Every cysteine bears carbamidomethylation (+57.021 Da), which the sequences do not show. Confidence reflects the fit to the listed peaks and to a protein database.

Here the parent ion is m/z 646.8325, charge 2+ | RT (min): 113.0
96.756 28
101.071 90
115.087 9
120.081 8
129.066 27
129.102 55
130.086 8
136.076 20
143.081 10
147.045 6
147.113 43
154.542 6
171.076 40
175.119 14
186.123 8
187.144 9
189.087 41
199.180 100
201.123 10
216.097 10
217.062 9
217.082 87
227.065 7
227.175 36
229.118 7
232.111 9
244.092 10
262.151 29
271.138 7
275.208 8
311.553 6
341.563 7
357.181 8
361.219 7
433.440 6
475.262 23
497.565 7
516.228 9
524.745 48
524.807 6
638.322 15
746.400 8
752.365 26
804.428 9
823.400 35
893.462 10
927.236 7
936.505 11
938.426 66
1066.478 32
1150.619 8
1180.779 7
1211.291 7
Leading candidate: LLQDANYNVSR (very strong)
PTMs: none
Chemical formula: C55H89N17O19
Calculated mass: 1291.6521 Da
Mass error: -1.2 ppm
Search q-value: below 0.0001
Protein: ClpX-type ZB domain-containing protein (TRIADDRAFT_50037, B3RSC2)
Residues: 261-271
Order taken from the database: none
Identified fragments: 101.071 [imm Q], 136.076 [imm Y], 175.119 [y1+], 199.180 [a2+], 216.097 [internal QD-CO], 227.175 [b2+], 244.092 [internal QD], 262.151 [y2+], 361.219 [y3+], 475.262 [y4+], 524.745 [y9-H2O++], 638.322 [y5+], 752.365 [y6+], 823.400 [y7+], 938.426 [y8+], 1066.478 [y9+]

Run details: Material from Trichoplax sp. H2 was analysed. Sample details: material: whole animals. Protease: trypsin. Note that the data were acquired on Q Exactive with HCD fragmentation.